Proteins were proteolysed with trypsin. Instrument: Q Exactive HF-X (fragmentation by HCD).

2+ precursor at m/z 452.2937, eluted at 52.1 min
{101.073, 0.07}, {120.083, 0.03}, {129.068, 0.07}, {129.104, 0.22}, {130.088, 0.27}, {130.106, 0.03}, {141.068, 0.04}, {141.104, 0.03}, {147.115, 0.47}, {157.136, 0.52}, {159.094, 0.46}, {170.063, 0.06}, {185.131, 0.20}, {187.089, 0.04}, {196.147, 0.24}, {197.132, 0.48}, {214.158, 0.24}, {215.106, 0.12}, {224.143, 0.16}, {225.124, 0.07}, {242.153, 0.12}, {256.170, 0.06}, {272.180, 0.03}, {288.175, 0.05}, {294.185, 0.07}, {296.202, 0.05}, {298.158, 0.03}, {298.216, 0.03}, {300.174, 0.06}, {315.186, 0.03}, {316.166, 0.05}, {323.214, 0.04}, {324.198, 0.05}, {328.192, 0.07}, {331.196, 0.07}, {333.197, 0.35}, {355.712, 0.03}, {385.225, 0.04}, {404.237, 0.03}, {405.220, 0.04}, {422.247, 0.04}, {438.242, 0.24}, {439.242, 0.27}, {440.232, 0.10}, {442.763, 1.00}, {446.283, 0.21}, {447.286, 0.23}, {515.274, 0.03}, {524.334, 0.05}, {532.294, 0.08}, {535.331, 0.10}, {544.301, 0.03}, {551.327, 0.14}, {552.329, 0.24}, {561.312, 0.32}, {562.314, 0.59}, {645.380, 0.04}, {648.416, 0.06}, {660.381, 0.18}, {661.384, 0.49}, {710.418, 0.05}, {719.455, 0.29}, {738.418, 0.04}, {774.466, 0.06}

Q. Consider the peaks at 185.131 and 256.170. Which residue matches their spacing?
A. Peak-to-peak difference 71.039; matches alanine (A), residue mass 71.037.

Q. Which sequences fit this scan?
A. AIAIIQFK (confident, 99%)

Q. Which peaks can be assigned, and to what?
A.
ion	m/z
a2	157.136
y1	147.115
y6	719.455
y1-NH3	130.088
y1-H2O	129.104
b2	185.131
y4	535.331
y2	294.185
Q immonium	101.073
y5	648.416
b3	256.170
y3	422.247
y3-NH3	405.220
y1-H2O 13C	130.106
F immonium	120.083
y3-H2O	404.237
internal IAI	298.216

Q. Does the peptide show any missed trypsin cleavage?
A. None present.

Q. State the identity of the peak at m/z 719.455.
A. The ion y6 accounts for m/z 719.455: the last 6 residues (AIIQFK), charge 1+.